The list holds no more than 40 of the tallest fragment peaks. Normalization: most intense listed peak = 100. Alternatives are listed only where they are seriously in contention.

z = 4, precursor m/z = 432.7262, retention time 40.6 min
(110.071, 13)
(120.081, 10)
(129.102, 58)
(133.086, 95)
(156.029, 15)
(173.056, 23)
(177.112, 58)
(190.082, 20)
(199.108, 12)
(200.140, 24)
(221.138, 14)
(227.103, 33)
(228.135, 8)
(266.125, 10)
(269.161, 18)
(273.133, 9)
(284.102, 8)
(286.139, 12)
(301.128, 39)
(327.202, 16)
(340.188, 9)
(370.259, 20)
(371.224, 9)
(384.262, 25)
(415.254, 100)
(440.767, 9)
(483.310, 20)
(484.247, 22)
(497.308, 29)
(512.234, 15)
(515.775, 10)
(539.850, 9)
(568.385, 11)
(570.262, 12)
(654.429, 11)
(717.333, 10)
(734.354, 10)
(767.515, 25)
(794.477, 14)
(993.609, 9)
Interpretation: SRNPDFKGGVSVAGHSL (weak)
Peak labels: 484.247 [y5+], 110.071 [H immonium], 570.262 [b5+], 717.333 [b6+], 734.354 [y15-NH3++], 120.081 [F immonium]

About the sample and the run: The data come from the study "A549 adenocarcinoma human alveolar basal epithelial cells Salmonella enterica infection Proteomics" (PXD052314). Species listed for the study: Escherichia coli and Homo sapiens. The sample: strain: A549; material: cells. These peptides were analyzed without prior protease digestion. Fragmentation was carried out by HCD, with Orbitrap Exploris 480 as the instrument.